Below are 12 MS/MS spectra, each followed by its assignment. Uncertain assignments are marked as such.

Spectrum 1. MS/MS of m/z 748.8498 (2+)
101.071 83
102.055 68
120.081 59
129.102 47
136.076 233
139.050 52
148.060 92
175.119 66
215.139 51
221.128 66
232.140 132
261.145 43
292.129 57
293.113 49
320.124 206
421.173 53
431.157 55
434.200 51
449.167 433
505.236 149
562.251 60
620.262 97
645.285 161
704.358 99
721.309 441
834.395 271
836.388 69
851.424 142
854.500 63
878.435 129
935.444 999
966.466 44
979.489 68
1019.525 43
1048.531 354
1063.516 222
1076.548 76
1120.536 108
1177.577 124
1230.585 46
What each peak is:
ion	m/z
y1 +R	175.119
y2 +G	232.140
y4 +SD	434.200
y5 +A	505.236
y6 +D	620.262
y7 +T	721.309
y8 +I	834.395
y9 +T	935.444
y10 +I	1048.531
y11 +E	1177.577
b3 +(+42.01)-GGY	320.124
b4 +E	449.167
b5 +I	562.251
b2-H2O	139.050
b4-H2O	431.157
b6-H2O	645.285
a3	292.129
a4	421.173
IT internal	215.139
YE internal	293.113
imm E	102.055
imm Y	136.076
Peptide matches:
  (+42.01)-GGYEITITDASDGR [85%]
  something unlisted [15%]
Source protein: Cytochrome f (petA, Q3C1I8)

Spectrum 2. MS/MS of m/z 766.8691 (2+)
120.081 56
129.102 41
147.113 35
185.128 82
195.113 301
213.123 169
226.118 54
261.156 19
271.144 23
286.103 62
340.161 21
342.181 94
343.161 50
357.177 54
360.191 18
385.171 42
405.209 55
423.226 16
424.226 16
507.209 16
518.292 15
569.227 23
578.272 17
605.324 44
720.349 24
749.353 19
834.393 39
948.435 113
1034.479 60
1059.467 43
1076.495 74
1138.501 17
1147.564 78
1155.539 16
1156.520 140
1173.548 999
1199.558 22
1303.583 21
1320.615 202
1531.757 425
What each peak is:
ion	m/z
y1 +K	147.113
y2 +N	261.156
y4 +GS	405.209
y5 +L	518.292
y6 +S	605.324
y7 +D	720.349
y8 +N	834.393
y9 +N	948.435
y10 +Q	1076.495
y11 +P	1173.548
y12 +F	1320.615
b2 +(+26.02)-VS	213.123
b3 +F	360.191
y1-H2O	129.102
y10-NH3	1059.467
y11-H2O	1155.539
y11-NH3	1156.520
y11-H2O(2+)	578.272
y12-NH3	1303.583
b2-H2O	195.113
b3-H2O	342.181
a2	185.128
PQ internal	226.118
PQN internal	340.161
PQNND internal	569.227
imm F	120.081
Peptide matches:
  (+26.02)-VSFPQNNDSLGSNK [80%]
  something unlisted [20%]

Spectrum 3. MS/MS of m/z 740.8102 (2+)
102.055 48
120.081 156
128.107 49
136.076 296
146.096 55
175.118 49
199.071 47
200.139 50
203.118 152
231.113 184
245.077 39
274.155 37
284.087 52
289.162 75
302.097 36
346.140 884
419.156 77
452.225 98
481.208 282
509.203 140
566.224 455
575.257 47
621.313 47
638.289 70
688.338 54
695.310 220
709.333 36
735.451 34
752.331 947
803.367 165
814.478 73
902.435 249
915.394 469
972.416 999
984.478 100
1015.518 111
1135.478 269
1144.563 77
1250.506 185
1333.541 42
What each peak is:
ion	m/z
y1 +R	175.118
y3 +GG	289.162
y4 +Y	452.225
y6 +GE	638.289
y7 +G	695.310
y8 +G	752.331
y9 +Y	915.394
y10 +G	972.416
y11 +Y	1135.478
y12 +D	1250.506
b2 +(+26.02)-FG	231.113
b3 +D	346.140
b4 +Y	509.203
b5 +G	566.224
a1	146.096
a2	203.118
a4	481.208
imm E	102.055
imm F	120.081
imm Y	136.076
Peptide matches:
  (+26.02)-FGDYGYGGGEYGGR [85%]
  something unlisted [15%]

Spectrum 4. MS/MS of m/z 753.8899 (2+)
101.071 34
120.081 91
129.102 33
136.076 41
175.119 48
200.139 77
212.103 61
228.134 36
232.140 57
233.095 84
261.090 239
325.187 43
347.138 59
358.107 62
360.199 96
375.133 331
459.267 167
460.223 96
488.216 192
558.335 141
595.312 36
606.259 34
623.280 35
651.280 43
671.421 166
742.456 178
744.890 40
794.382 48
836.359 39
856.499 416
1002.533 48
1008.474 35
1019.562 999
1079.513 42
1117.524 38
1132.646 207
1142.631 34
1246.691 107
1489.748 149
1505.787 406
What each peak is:
ion	m/z
y1 +R	175.119
y2 +G	232.140
y3 +Q	360.199
y4 +V	459.267
y5 +V	558.335
y6 +L	671.421
y7 +A	742.456
y8 +N	856.499
y9 +Y	1019.562
y10 +I	1132.646
y11 +N	1246.691
b2 +M(+31.99)P	261.090
b3 +N	375.133
b4 +I	488.216
b5 +Y	651.280
b7 +NA	836.359
y9-NH3	1002.533
b3-NH3	358.107
a2	233.095
a3	347.138
a4	460.223
p-H2O(2+)	744.890
NI-CO internal	200.139
PN internal	212.103
NI internal	228.134
PNI internal	325.187
imm Q	101.071
imm Y	136.076
Peptide matches:
  M(+31.99)PNIYNALVVQGR [85%]
  something unlisted [15%]

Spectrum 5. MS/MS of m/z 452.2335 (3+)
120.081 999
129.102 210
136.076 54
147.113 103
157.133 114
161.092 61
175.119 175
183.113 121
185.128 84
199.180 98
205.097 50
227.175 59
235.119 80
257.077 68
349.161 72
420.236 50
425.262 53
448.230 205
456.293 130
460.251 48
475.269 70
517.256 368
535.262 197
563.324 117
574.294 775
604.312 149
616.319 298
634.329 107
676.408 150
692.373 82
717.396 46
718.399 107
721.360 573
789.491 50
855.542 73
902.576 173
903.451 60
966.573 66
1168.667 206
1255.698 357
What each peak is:
ion	m/z
y1 +R	175.119
y4 +VGE	460.251
y6 +GG	574.294
y7 +F	721.360
b2 +(+26.02)-AH	235.119
b4 +GG	349.161
b5 +V	448.230
b6 +S	535.262
b7 +V	634.329
b6-H2O	517.256
b7-H2O	616.319
a5	420.236
FG internal	205.097
imm F	120.081
Peptide matches:
  (+26.02)-AHGGVSVFGGVGER [85%]
  something unlisted [15%]

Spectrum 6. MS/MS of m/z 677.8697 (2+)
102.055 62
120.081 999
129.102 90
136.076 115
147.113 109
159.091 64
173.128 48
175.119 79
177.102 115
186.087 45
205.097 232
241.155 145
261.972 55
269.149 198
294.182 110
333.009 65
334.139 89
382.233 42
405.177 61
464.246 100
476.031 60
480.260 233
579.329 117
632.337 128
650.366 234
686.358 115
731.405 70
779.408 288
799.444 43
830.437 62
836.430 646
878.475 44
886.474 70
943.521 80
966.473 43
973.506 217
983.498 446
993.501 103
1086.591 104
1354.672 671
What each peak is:
ion	m/z
y1 +R	175.119
y8	686.358
y9 +L	799.444
y10 +S	886.474
y11 +S	973.506
y12 +I	1086.591
b2 +(+26.02)-EL	269.149
b3 +I	382.233
a2	241.155
imm E	102.055
Peptide matches:
  (+26.02)-ELISSLGSVGGPGR [40%]
  something unlisted [60%]

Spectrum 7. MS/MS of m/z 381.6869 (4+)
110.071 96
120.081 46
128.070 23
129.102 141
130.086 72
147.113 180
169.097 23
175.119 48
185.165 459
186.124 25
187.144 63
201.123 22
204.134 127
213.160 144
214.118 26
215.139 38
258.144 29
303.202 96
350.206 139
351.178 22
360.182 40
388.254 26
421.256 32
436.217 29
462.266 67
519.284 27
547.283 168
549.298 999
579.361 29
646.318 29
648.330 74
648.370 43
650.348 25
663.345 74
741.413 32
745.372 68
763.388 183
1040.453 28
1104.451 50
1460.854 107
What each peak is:
ion	m/z
y1 +K	147.113
y2 +G	204.134
y3 +V	303.202
y1-H2O	129.102
y1-NH3	130.086
y2-H2O	186.124
b11-H2O	1104.451
imm H	110.071
Peptide matches:
  (+26.02)-M(+15.99)SGGDHIHSGTVVGK [25%]
  something unlisted [75%]

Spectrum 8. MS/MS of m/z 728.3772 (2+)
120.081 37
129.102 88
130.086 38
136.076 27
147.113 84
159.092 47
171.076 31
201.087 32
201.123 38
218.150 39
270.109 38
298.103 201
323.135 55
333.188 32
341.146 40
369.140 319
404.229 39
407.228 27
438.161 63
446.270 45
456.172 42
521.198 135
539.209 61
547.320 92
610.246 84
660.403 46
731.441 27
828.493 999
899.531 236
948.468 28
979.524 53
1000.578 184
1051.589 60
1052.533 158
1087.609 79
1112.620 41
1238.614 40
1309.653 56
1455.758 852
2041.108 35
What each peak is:
ion	m/z
y3 +TGR	333.188
y4 +L	446.270
y5 +T	547.320
y6 +L	660.403
y7 +A	731.441
y8 +P	828.493
y9 +A	899.531
y10 +T	1000.578
y11 +S	1087.609
b3 +EGE(-18.01)	298.103
b4 +A	369.140
b5 +S	456.172
b5-H2O	438.161
b6-H2O	539.209
b7-H2O	610.246
a3	270.109
a4	341.146
Peptide matches:
  EGE(-18.01)ASTAPALTLTGR [40%]
  E(-18.01)GEASTAPALTLTGR [40%]
  something unlisted [20%]
The site of the modification is ambiguous.

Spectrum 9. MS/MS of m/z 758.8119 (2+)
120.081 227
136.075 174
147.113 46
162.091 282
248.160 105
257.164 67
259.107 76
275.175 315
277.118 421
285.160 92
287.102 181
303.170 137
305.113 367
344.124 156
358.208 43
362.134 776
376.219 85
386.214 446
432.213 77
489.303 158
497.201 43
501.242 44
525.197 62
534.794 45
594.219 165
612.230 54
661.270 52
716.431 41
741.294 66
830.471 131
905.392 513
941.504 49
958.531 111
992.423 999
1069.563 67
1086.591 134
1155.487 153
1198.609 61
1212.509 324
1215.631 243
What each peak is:
ion	m/z
y4	386.214
y5 +D	501.242
y6 +C(+57.02)	661.270
y8 +FP	905.392
y9 +S	992.423
y10 +Y	1155.487
y11 +G	1212.509
b2 +(+42.01)-DF	305.113
b3 +G	362.134
b4 +Y	525.197
b5 +S	612.230
b2-H2O	287.102
b3-H2O	344.124
b5-H2O	594.219
b6-H2O	741.294
a2	277.118
a4	497.201
imm F	120.081
imm Y	136.075
Peptide matches:
  (+42.01)-DFGYSFPC(+57.02)DGPGR [80%]
  something unlisted [20%]

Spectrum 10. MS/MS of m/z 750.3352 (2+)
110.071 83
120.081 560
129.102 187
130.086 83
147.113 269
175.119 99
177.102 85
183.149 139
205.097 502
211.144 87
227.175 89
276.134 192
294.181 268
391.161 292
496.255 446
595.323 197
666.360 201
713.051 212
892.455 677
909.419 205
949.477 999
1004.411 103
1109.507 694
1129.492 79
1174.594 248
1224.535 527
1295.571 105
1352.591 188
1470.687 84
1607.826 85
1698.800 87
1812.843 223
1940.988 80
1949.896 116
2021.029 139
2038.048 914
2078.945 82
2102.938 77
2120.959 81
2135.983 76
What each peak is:
ion	m/z
y1 +K	147.113
y2 +F	294.181
y3 +W(+15.99)	496.255
y4 +V	595.323
y5 +A	666.360
y7 +PE	892.455
y8 +G	949.477
y9 +C(+57.02)	1109.507
y10 +D	1224.535
y11 +A	1295.571
y12 +G	1352.591
b2 +FG	205.097
b3 +A	276.134
b4 +D	391.161
b10	1004.411
y1-H2O	129.102
y1-NH3	130.086
a2	177.102
imm F	120.081
Peptide matches:
  FGADC(+57.02)GPEAVW(+15.99)FK [90%]

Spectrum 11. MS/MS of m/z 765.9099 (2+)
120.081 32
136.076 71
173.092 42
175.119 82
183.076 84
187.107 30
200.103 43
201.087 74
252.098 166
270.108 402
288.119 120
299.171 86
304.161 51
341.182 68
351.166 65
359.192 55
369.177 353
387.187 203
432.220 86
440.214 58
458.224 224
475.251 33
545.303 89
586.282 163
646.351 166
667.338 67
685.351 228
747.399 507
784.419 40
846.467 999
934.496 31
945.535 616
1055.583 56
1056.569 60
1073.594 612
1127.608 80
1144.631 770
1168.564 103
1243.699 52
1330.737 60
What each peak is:
ion	m/z
y1 +R	175.119
y2 +E	304.161
y3 +Q	432.220
y4 +L	545.303
y5 +T	646.351
y6 +T	747.399
y7 +V	846.467
y8 +V	945.535
y9 +Q	1073.594
y10 +A	1144.631
y11 +V	1243.699
y12 +S	1330.737
b2 +(+42.01)-AS	201.087
b3 +S	288.119
b4 +V	387.187
b5 +A	458.224
b6 +Q	586.282
b7 +V	685.351
b8 +V	784.419
y9-H2O	1055.583
y9-NH3	1056.569
y10-NH3	1127.608
b2-H2O	183.076
b3-H2O	270.108
b4-H2O	369.177
b5-H2O	440.214
b7-H2O	667.338
a2	173.092
a4	359.192
SV internal	187.107
AQ internal	200.103
VAQ internal	299.171
Peptide matches:
  (+42.01)-ASSVAQVVTTLQER [85%]
  something unlisted [15%]

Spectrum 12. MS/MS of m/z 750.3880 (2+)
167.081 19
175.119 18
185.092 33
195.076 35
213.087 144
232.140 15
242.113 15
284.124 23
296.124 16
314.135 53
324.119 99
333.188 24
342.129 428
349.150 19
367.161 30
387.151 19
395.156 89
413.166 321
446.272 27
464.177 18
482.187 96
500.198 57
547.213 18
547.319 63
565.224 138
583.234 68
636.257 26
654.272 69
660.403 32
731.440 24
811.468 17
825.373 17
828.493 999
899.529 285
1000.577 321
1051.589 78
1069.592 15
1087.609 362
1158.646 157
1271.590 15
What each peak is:
ion	m/z
y1 +R	175.119
y2 +G	232.140
y3 +T	333.188
y4 +L	446.272
y5 +T	547.319
y6 +L	660.403
y7 +A	731.440
y8 +P	828.493
y9 +A	899.529
y10 +T	1000.577
y11 +S	1087.609
y12 +A	1158.646
b2 +(+26.02)-EG	213.087
b3 +E	342.129
b4 +A	413.166
b5 +S	500.198
y8-NH3	811.468
y11-H2O	1069.592
b2-H2O	195.076
b3-H2O	324.119
b4-H2O	395.156
b5-H2O	482.187
b6-H2O	583.234
b7-H2O	654.272
a2	185.092
a3	314.135
Peptide matches:
  (+26.02)-EGEASTAPALTLTGR [85%]
  something unlisted [15%]

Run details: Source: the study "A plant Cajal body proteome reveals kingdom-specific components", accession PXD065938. Taxonomy: Nicotiana benthamiana. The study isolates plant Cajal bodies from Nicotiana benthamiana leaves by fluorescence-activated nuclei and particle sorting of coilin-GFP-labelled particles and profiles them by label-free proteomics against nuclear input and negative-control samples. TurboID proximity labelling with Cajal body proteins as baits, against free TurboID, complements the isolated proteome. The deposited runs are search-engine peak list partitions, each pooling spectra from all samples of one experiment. Formaldehyde-fixed leaves; FANS then FAPS of CoilinA-GFP particles, ultracentrifugation; or TurboID biotin labelling with streptavidin enrichment. SDS-PAGE in-gel digestion, C18 StageTips; nanoLC-MS/MS on Exploris 480 (top20 HCD) or Q Exactive HF (top7). Proteins were cut into peptides with trypsin. Charge deconvolution was applied to those fragments whose charge was readable.